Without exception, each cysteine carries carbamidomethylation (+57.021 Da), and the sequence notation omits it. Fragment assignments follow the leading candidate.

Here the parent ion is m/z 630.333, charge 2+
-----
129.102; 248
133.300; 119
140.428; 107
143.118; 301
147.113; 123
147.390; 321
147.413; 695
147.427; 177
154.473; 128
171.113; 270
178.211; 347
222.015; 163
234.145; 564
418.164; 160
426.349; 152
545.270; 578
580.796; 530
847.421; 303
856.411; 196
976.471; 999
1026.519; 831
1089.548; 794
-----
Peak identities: y1 = 147.113, y2 = 234.145, y7 = 847.421, y8 = 976.471, y9 = 1089.548, y9++ = 545.270, y10++ = 580.796, b2 = 171.113, b9 = 1026.519, y1-H2O = 129.102, a2 = 143.118
ID: VALENDRIDSK
How sure: confident, 99%
Modifications: none | Chemical formula: C52H90N16O20 | Calculated mass: 1258.6517 Da | Intensity explained: 68% | Backbone bonds with an ion: 6 of 10 | Observed mass: 1258.651 Da

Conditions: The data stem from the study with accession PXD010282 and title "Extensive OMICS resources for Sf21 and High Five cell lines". Species listed for the study: Spodoptera frugiperda and Trichoplusia ni. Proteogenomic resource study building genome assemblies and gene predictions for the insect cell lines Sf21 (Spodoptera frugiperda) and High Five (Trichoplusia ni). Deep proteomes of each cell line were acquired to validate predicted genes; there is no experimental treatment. Recorded for this sample: strain: High Five; material: cells; extract: tryptic peptides, high pH reversed-phase prefractionated; method: MaxQuant Andromeda peak list, HCD FTMS. The digesting enzyme was trypsin. Processing: isotope clusters collapsed and converted to charge 1; other peaks left as measured.